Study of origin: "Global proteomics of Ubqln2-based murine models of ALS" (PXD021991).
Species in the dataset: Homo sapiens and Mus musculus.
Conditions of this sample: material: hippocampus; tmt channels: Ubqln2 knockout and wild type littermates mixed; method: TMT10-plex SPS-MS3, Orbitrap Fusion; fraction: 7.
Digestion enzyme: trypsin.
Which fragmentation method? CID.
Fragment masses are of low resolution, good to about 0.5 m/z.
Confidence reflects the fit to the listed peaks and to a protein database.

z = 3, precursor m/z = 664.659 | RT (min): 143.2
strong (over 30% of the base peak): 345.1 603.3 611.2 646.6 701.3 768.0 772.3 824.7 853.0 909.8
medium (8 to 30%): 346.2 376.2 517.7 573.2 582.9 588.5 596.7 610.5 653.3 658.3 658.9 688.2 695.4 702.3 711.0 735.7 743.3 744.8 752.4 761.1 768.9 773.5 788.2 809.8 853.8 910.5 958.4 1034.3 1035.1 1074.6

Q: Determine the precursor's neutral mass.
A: 1990.955 Da, i.e. (m/z − 1.00728) × 3.

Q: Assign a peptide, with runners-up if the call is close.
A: [TMT6plex]-GC[Carbamidomethyl]GVGQMDWAQDLGLR [very high]

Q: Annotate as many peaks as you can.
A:
| m/z | ion |
|---|---|
| 345.1 | y3 |
| 573.2 | y5 |
| 701.3 | y6 |
| 772.3 | y7 |
| 958.4 | y8 |
| 695.4 | y12++ |
| 744.8 | y13++ |
| 853.8 | y15++ |
| 788.2 | b6 |
| 1034.3 | b8 |
| 517.7 | b8++ |
| 611.2 | b9++ |
| 646.6 | b10++ |
| 768.0 | b12++ |
| 824.7 | b13++ |
| 909.8 | b15++ |
| 735.7 | y13-H2O++ |
| 603.3 | b4 or y10++ |
| 702.3 | y6 iso1 |
| 1035.1 | b8 iso1 |

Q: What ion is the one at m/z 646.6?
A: The ion b10++ accounts for m/z 646.6: the first 10 residues (GCGVGQMDWA), charge 2+.

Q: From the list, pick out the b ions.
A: b6, b8, b9, b10, b12, b13 and b15.

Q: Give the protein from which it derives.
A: 182 kDa tankyrase-1-binding protein (Tnks1bp1, P58871, Mus musculus), residues 1326 to 1341.

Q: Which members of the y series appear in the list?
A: y3, y5, y6, y7, y8, y12, y13 and y15.